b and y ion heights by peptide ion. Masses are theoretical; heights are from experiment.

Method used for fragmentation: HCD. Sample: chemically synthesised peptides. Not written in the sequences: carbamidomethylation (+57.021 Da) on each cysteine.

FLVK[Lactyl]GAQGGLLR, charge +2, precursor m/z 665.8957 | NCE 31
[771.447,100%] (y8)
[175.119,69%] (y1)
[261.160,61%] (b2)
[971.563,48%] (y9)
[1070.632,35%] (y10)
[486.285,19%] (y9(2+))
[360.228,16%] (b3)
[643.389,14%] (y6)
[714.426,10%] (y7)
[535.819,9%] (y10(2+))
[288.203,8%] (y2)
[515.330,7%] (y5)
[401.287,2%] (y3)
[458.309,2%] (y4)
[617.366,1%] (b5)
[1183.716,1%] (y11)
[592.362,1%] (y11(2+))
[322.198,1%] (y6(2+))

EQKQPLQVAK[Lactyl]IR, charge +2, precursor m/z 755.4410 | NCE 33
[658.425,100%] (y5)
[559.356,91%] (y4)
[175.119,56%] (y1)
[852.457,38%] (b7)
[488.319,23%] (y3)
[1022.563,22%] (b9)
[951.526,21%] (b8)
[690.920,18%] (y11(2+))
[668.385,6%] (b11(2+))
[386.203,5%] (b3)
[514.262,3%] (b4)
[288.203,3%] (y2)

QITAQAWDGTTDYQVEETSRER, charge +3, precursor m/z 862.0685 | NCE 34
[835.884,100%] (y14(2+))
[1021.956,61%] (y17(2+))
[1172.028,60%] (y20(2+))
[986.438,52%] (y16(2+))
[648.813,51%] (y10(2+))
[175.119,38%] (y1)
[893.398,35%] (y15(2+))
[1121.504,21%] (y19(2+))
[1085.985,17%] (y18(2+))
[242.150,16%] (b2)
[1296.618,14%] (y10)
[343.198,11%] (b3)
[706.326,9%] (y11(2+))
[414.235,7%] (b4)
[807.374,6%] (y13(2+))
[756.850,6%] (y12(2+))
[906.428,6%] (y7)
[648.342,5%] (y5)
[567.281,5%] (y9(2+))
[304.162,5%] (y2)
[777.385,4%] (y6)

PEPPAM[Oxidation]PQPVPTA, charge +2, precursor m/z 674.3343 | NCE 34
[1121.566,100%] (y11)
[227.103,46%] (b2)
[1024.513,19%] (y10)
[639.281,7%] (b6)
[1250.609,6%] (y12)
[324.155,2%] (b3)
[736.333,1%] (b7)

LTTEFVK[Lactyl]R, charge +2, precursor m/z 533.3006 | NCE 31
[851.462,100%] (y6)
[621.372,85%] (y4)
[175.119,60%] (y1)
[750.414,47%] (y5)
[215.139,40%] (b2)
[952.510,37%] (y7)
[474.303,23%] (y3)
[375.235,20%] (y2)
[446.245,5%] (b7(2+))
[311.190,4%] (y4(2+))
[476.759,4%] (y7(2+))
[426.235,4%] (y6(2+))
[445.229,3%] (b4)
[316.187,2%] (b3)
[375.711,1%] (y5(2+))
[891.482,1%] (b7)
[691.366,1%] (b6)

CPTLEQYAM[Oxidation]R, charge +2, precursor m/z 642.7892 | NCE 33
[813.356,100%] (y6)
[926.440,53%] (y7)
[684.313,51%] (y5)
[1027.488,51%] (y8)
[562.774,33%] (y9(2+))
[556.255,33%] (y4)
[393.191,21%] (y3)
[175.119,18%] (y1)
[1124.541,11%] (y9)
[322.154,9%] (y2)
[514.247,1%] (y8(2+))

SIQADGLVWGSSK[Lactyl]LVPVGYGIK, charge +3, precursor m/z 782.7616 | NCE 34
[733.424,100%] (y7)
[832.493,32%] (y8)
[945.577,22%] (y9)
[537.303,18%] (y5)
[329.182,11%] (b3)
[367.216,9%] (y7(2+))
[201.123,9%] (b2)
[317.218,8%] (y3)
[1376.778,7%] (y13)
[685.352,7%] (b7)
[1145.693,7%] (y10)
[784.420,6%] (b8)
[147.113,6%] (y1)
[1232.725,5%] (y11)
[636.372,5%] (y6)
[480.282,4%] (y4)
[970.499,4%] (b9)
[1027.521,3%] (b10)
[1319.757,3%] (y12)
[400.219,3%] (b4)
[1562.858,3%] (y14)
[572.267,2%] (b6)
[1114.553,2%] (b11)
[515.246,2%] (b5)
[260.197,1%] (y2)
[781.932,1%] (y14(2+))
[1201.585,1%] (b12)
[1401.701,1%] (b13)
[473.292,1%] (y9(2+))
[416.750,1%] (y8(2+))

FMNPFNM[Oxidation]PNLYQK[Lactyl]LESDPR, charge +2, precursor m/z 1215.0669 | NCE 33
[272.172,100%] (y2)
[1531.775,21%] (y12)
[175.119,8%] (y1)
[1207.595,6%] (y9)
[916.473,5%] (y7)
[279.116,4%] (b2)
[1044.532,4%] (y8)
[393.159,4%] (b3)
[603.273,3%] (y5)
[716.357,3%] (y6)
[1320.679,2%] (y10)
[898.359,2%] (b7)
[1434.722,2%] (y11)
[474.231,2%] (y4)
[1678.811,1%] (y13)
[1018.991,1%] (y16(2+))
[490.212,1%] (b4)
[766.391,1%] (y12(2+))
[637.280,1%] (b5)
[1792.853,1%] (y14)
[387.199,1%] (y3)
[1222.538,1%] (b10)

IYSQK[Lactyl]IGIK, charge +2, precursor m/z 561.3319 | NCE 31
[845.509,100%] (y7)
[147.113,28%] (y1)
[277.155,26%] (b2)
[1008.572,26%] (y8)
[317.218,24%] (y3)
[403.226,19%] (b6(2+))
[430.302,18%] (y4)
[630.419,15%] (y5)
[862.467,12%] (b7)
[504.790,10%] (y8(2+))
[758.477,10%] (y6)
[423.258,8%] (y7(2+))
[260.197,8%] (y2)
[692.361,4%] (b5)
[379.742,2%] (y6(2+))
[975.551,1%] (b8)
[488.279,1%] (b8(2+))
[492.245,1%] (b4)

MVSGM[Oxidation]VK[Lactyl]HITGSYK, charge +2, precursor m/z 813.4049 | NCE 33
[310.176,100%] (y2)
[147.113,91%] (y1)
[555.277,43%] (y5)
[805.420,32%] (y7)
[698.350,30%] (y12(2+))
[1005.536,30%] (y8)
[231.116,22%] (b2)
[454.230,22%] (y4)
[1104.605,15%] (y9)
[668.361,15%] (y6)
[1308.662,14%] (y11)
[654.834,12%] (y11(2+))

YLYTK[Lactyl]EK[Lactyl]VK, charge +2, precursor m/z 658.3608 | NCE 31
[1039.567,100%] (y7)
[147.113,97%] (y1)
[277.155,86%] (b2)
[876.504,60%] (y6)
[775.456,44%] (y5)
[520.287,41%] (y7(2+))
[446.297,26%] (y3)
[575.340,22%] (y4)
[440.218,21%] (b3)
[1152.651,21%] (y8)
[246.181,15%] (y2)
[541.266,12%] (b4)
[371.195,12%] (b5(2+))
[388.232,9%] (y5(2+))
[1070.540,4%] (b7)
[1169.609,3%] (b8)
[741.382,3%] (b5)
[438.755,1%] (y6(2+))

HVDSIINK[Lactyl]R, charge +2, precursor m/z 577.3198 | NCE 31
[175.119,100%] (y1)
[917.505,62%] (y7)
[237.135,51%] (b2)
[1016.573,26%] (y8)
[802.478,18%] (y6)
[352.162,13%] (b3)
[489.278,7%] (y3)
[602.362,6%] (y4)
[715.446,5%] (y5)
[333.184,4%] (b6(2+))
[552.278,4%] (b5)
[375.235,2%] (y2)
[439.194,2%] (b4)
[779.405,2%] (b7)
[979.521,1%] (b8)

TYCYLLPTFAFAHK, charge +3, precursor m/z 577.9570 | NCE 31
[918.483,100%] (y8)
[459.745,42%] (y8(2+))
[502.277,16%] (y4)
[720.383,16%] (y6)
[701.296,14%] (b5)
[425.149,11%] (b3)
[265.118,8%] (b2)
[1144.651,6%] (y10)
[360.695,6%] (y6(2+))
[1031.567,5%] (y9)
[355.209,3%] (y3)
[588.212,3%] (b4)
[284.172,3%] (y2)
[573.314,3%] (y5)
[147.113,2%] (y1)

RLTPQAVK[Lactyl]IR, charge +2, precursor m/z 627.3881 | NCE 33
[175.119,100%] (y1)
[1097.668,49%] (y9)
[766.457,39%] (b7)
[883.536,39%] (y7)
[984.584,36%] (y8)
[966.573,35%] (b8)
[1079.657,33%] (b9)
[667.389,15%] (b6)
[334.198,13%] (b6(2+))
[288.203,11%] (y2)
[442.272,10%] (y7(2+))
[270.192,10%] (b2)
[483.790,8%] (b8(2+))
[371.240,8%] (b3)